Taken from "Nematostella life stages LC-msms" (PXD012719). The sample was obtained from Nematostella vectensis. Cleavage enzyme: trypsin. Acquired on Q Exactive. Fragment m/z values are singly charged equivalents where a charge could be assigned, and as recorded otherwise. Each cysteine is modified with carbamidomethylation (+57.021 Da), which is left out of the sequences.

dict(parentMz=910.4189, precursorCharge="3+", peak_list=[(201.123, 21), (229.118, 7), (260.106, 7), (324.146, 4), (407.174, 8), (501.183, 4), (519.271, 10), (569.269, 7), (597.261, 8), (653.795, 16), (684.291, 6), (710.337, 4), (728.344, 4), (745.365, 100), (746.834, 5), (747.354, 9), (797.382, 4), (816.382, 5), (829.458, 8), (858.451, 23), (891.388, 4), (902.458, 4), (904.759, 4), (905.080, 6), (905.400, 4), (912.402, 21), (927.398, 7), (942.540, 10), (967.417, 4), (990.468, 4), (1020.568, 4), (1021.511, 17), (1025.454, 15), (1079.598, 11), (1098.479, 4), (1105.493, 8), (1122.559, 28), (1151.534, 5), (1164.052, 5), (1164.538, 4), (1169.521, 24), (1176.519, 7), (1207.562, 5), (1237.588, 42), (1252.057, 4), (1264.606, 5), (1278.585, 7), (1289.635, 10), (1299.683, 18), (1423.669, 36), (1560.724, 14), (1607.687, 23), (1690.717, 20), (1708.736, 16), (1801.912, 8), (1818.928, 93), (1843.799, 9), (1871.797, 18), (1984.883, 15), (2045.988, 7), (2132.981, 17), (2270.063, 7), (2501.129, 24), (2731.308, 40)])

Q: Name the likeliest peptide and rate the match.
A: DISSGHSIDWAHWDTYIPELACR, confident

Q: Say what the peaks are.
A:
- 745.365: y6
- 1237.588: y10
- 1423.669: y11
- 1122.559: y9
- 1169.521: b11
- 2501.129: y21
- 1607.687: b14
- 858.451: y7
- 201.123: a2
- 912.402: b9
- 1690.717: b15-18
- 1871.797: b16
- 1021.511: y8
- 2132.981: y17
- 653.795: b12^2
- 1708.736: b15
- 1984.883: b17
- 1560.724: y12
- 519.271: y4
- 1843.799: a16
- 597.261: b6
- 2270.063: y18
- 927.398: b16-18^2
- 569.269: a6
- 229.118: b2
- 684.291: b7
- 746.834: b13^2
- 1207.562: y20^2
- 816.382: y13^2
- 1098.479: b10
- 324.146: internal-HW
- 797.382: b8
- 728.344: y6-17

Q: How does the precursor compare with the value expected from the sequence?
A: The calculated m/z comes out at 910.4186, for an error of +0.3 ppm.

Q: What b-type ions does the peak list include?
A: b2, b6, b7, b8, b9, b10, b11, b12, b13, b14, b15, b16 and b17.

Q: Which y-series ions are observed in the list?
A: y4, y6, y7, y8, y9, y10, y11, y12, y13, y17, y18, y20 and y21.

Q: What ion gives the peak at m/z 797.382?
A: m/z 797.382 corresponds to b8, i.e. the first 8 residues (DISSGHSI), charge 1+.